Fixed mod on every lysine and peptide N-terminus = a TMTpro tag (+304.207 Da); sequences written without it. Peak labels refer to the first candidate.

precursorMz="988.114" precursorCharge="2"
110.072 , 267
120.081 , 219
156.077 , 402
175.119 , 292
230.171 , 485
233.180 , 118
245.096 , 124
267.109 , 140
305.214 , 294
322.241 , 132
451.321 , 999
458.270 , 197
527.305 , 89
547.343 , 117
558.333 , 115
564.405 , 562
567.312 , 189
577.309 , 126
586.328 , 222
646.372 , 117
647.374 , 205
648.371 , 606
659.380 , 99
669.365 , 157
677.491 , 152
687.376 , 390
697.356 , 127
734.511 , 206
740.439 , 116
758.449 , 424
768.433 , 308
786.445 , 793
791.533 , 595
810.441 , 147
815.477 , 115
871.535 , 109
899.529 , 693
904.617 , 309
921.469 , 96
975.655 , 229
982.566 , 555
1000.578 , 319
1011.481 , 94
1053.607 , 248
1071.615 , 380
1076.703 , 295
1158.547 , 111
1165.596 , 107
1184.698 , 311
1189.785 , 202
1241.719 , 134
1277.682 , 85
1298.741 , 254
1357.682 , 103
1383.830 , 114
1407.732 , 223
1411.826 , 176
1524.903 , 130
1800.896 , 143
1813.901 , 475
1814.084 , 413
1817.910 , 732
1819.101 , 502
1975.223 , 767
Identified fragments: 451.32 is y1, 564.41 is y2, 677.49 is y3, 734.51 is y4, 791.53 is y5, 904.62 is y6, 975.66 is y7, 1076.70 is y8, 1189.79 is y9, 458.27 is b1, 586.33 is b3, 687.38 is b4, 786.45 is b5, 899.53 is b6, 1000.58 is b7, 1071.62 is b8, 1184.70 is b9, 1241.72 is b10, 1298.74 is b11, 1411.83 is b12, 1524.90 is b13, 669.37 is b4-H2O, 768.43 is b5-H2O, 982.57 is b7-H2O, 1053.61 is b8-H2O, 527.31 is b8-H2O++, 558.33 is a3, 659.38 is a4, 758.45 is a5, 871.54 is a6, 1383.83 is a12, 1975.22 is prec, 110.07 is immonium H, 305.21 is whole tag
Ranked matches:
* H(+15.99)GATVLTALGGILK: high
Modified residues: oxidation on H1; Elemental formula: C77[13C]14H157N19[15N]4O24; Share of listed intensity explained: 62%; Cleavages seen: 12 of 13; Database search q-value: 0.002; Organism: Homo sapiens; Precursor neutral mass: 1974.213 Da

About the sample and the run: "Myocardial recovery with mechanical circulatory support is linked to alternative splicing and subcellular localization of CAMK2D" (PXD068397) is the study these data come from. Sample organism: Homo sapiens. Proteins were subjected to digestion with trypsin. The spectra were recorded on Q Exactive HF-X. Fragments with a clear isotope pattern were recalculated as singly charged ions.